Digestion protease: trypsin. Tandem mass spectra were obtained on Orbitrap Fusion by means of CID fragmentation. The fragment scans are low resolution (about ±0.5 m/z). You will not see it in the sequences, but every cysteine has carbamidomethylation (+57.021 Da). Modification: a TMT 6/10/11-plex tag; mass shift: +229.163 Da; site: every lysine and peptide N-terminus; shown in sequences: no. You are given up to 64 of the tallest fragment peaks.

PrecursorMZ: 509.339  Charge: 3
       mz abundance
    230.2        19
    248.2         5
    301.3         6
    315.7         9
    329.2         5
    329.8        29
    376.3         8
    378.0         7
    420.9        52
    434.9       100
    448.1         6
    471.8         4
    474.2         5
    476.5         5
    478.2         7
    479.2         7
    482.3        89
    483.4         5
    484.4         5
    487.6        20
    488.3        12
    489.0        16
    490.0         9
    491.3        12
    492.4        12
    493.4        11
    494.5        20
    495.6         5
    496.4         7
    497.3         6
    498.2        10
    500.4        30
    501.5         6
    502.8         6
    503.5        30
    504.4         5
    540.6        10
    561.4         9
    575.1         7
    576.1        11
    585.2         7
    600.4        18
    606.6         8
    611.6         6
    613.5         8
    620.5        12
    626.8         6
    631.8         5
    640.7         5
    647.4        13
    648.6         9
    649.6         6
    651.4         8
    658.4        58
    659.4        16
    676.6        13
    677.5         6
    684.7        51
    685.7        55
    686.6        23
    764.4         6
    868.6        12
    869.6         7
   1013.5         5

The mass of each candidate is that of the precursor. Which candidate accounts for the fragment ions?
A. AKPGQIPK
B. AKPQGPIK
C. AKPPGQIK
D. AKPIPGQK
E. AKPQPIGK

D, AKPIPGQK. Matched ions (b and y): 9 for A, 10 for B, 10 for C, 12 for D and 9 for E.

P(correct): 0.99
Assigned peaks: y6++ or b4++ 434.9; y4+ or b2+ 658.4; y4++ or b2++ 329.8; y6+ or b4+ 868.6; b7++ 576.1; y3+ 561.4; y7++ 613.5; y1+ 376.3; b1+ 301.3